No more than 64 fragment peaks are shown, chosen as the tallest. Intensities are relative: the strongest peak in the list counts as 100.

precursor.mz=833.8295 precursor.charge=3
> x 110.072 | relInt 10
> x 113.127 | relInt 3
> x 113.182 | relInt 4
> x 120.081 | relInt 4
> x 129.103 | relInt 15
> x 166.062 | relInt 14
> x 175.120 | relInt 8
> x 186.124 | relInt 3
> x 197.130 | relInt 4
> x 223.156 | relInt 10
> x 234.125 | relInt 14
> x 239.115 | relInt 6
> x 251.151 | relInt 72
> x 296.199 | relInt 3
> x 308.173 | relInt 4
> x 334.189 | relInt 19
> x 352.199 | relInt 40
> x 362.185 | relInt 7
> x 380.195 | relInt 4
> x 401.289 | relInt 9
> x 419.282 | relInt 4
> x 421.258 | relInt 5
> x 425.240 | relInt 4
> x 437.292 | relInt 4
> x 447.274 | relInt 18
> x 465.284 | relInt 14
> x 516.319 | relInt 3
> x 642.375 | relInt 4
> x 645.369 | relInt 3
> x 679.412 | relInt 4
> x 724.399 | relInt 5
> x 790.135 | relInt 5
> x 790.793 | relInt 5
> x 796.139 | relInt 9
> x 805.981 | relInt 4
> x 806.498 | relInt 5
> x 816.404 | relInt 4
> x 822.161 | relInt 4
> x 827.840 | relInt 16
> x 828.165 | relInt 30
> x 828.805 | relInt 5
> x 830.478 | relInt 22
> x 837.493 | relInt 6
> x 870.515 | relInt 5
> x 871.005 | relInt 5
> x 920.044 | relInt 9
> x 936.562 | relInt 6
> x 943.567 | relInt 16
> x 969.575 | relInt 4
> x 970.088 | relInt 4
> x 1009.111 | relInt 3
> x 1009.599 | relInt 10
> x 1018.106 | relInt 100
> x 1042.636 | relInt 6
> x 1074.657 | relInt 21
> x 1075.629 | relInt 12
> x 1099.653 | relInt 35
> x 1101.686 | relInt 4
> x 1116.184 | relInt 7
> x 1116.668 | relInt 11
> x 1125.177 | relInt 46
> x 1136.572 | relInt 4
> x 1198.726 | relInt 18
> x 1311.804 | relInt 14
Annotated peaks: y1 +R (175.12); y3 +LL (401.29); y4 +D (516.32); y5 +E (645.37); y7 +GK (830.48); y8 +I (943.57); y9 +V (1042.64); y10 +G (1099.65); y11 +V (1198.73); y12 +L (1311.80); y15++ +NGK (805.98); y16++ +E (870.52); y17++ +V (920.04); y18++ +V (969.58); y19++ +P (1018.11); y20++ +L (1074.66); y21++ +T (1125.18); y22+++ +H (796.14); b2 +LH (251.15); b3 +T (352.20); b4 +L (465.28); y19-H2O++ (1009.11); y19-NH3++ (1009.60); y21-NH3++ (1116.67); b3-H2O (334.19); b4-H2O (447.27); b12-H2O++ (642.38); a2 (223.16); a4 (437.29); p-H2O+++ (827.84); p-NH3+++ (828.17); internal GK (186.12); internal PV (197.13); internal HT (239.12); internal PVV (296.20); internal PVVE (425.24); imm. H (110.07)
Peptide: LHTLPVVENGKLVGVIGKEDLLR
Estimated confidence: 99%
Mods: none | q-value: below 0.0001 | From protein: CBS domain protein (DVU_1911, Q72AT0) | Protein positions: 123-145 | Taxon: Nitratidesulfovibrio vulgaris | Order not shown by the fragments: N9-K11, G17-K18

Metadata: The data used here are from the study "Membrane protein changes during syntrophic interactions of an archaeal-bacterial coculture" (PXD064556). The study's record names Nitratidesulfovibrio vulgaris str. Hildenborough and Methanococcus maripaludis S2. Sample details: material: whole cells; medium: CCMA medium, anaerobic, 37 °C; time: stationary phase. Peptides were produced with trypsin as the protease. Fragment spectra were generated by HCD and measured on Orbitrap Exploris 480.